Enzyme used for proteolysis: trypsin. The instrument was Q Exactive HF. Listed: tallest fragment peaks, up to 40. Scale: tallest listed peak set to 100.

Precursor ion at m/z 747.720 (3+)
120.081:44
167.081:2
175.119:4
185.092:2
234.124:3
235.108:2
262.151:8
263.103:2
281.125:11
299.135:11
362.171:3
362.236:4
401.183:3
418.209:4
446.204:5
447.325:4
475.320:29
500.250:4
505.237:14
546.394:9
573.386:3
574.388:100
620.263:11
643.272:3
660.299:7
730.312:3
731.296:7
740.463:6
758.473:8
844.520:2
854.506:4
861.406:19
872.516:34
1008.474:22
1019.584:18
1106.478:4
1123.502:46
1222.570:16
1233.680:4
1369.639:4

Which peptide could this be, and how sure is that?
#1 (tmtpro)-GLVPSNFVDFIQDNESR (prob. 99%)

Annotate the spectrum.
120.081 imm. F, 167.081 internal PS-H2O, 175.119 y1, 185.092 internal PS, 235.108 internal DF-CO, 262.151 y2, 263.103 internal DF, 281.125 internal PSN-H2O, 299.135 internal PSN, 362.171 internal FVD, 362.236 b1, 446.204 internal PSNF, 447.325 a2, 475.320 b2, 505.237 y4, 546.394 a3, 574.388 b3, 620.263 y5, 660.299 internal PSNFVD, 730.312 y6-H2O, 731.296 y6-NH3, 740.463 b5-H2O, 758.473 b5, 844.520 a6, 854.506 b6-H2O, 861.406 y7, 872.516 b6, 1008.474 y8, 1019.584 b7, 1106.478 y9-NH3, 1123.502 y9, 1222.570 y10, 1233.680 b9, 1369.639 y11

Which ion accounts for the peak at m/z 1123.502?
That's y9 at m/z 1123.502, in other words the last 9 residues (DFIQDNESR), charge 1+.

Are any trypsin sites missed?
None present.

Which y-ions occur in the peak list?
y1, y2, y4, y5, y7, y8, y9, y10 and y11.